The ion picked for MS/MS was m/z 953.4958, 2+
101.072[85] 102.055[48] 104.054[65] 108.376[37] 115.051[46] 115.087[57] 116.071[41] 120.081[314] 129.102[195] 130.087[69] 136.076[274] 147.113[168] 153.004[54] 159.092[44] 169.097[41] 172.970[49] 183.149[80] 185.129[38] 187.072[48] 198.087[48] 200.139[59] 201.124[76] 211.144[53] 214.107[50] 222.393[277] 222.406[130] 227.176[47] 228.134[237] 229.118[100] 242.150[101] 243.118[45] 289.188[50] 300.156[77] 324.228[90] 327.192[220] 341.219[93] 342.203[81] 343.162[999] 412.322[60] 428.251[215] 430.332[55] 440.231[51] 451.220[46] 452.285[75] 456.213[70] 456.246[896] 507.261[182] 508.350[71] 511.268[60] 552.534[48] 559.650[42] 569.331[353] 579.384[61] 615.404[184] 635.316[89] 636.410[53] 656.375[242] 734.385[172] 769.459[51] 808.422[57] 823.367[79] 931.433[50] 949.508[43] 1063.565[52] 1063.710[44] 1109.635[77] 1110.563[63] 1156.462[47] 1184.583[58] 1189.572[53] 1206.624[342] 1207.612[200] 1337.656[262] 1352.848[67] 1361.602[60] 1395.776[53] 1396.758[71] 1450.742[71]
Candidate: [Carbamyl]-ALDLLMGSNTIVQSMAAK
Probability: 99%
Modified residues: carbamylation on the N-terminus
Molecular formula: C80H140N22O27S2
Precursor error: +3.7 ppm
Bond coverage: 11 of 17
Taxon: Homo sapiens
Neutral mass: 1904.977 Da
Marked peaks: y1 = 147.113 | y3 = 289.188 | y5 = 507.261 | y6 = 635.316 | y7 = 734.385 | y12 = 1206.624 | y13 = 1337.656 | y14 = 1450.742 | b1 = 115.051 | b2 = 228.134 | b3 = 343.162 | b4 = 456.246 | b5 = 569.331 | y1-H2O = 129.102 | y1-NH3 = 130.087 | y2-NH3 = 201.124 | a2 = 200.139 | a4 = 428.251 | internal LL = 227.176 | internal LD = 229.118 | internal IVQ = 341.219 | internal LDL = 342.203 | imm. Q = 101.072 | imm. M = 104.054

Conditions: The sample comes from Homo sapiens. Sample details: material: kidney tissue; method: LC-MS/MS, Q Exactive HF. Proteins were digested with trypsin. Ion dissociation was performed by HCD.